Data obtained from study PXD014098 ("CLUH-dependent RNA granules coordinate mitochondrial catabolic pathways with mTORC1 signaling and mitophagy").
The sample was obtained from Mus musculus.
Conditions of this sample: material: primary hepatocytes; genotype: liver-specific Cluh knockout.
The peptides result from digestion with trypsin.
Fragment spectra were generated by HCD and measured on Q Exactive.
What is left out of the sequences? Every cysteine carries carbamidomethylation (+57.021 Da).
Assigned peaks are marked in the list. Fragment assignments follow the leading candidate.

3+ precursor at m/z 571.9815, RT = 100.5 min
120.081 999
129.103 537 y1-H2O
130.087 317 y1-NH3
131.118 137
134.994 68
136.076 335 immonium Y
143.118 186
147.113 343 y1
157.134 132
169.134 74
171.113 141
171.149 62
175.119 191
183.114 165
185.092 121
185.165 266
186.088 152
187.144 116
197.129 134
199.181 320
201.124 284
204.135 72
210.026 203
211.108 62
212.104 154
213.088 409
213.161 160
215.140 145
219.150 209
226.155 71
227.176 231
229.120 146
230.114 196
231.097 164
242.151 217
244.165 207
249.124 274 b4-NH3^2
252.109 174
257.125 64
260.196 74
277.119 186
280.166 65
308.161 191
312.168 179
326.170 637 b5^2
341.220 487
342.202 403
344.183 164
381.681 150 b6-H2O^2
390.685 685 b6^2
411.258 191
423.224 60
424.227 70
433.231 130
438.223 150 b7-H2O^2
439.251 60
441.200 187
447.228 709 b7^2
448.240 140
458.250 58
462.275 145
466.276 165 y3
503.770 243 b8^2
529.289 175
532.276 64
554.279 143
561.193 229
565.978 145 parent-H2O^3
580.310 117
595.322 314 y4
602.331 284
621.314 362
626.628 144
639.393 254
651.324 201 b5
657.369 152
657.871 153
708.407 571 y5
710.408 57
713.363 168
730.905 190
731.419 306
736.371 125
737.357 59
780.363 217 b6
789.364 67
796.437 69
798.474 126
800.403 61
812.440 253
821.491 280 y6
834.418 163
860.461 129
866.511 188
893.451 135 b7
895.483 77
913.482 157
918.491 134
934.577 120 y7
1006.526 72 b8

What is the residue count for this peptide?
It contains 13 residues.

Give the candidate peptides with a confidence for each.
EDRLHELLIEYRK [very strong, 98%]

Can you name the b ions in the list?
b5, b6, b7 and b8.

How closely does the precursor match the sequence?
From the calculated m/z, 571.9809, an error of +1.0 ppm follows.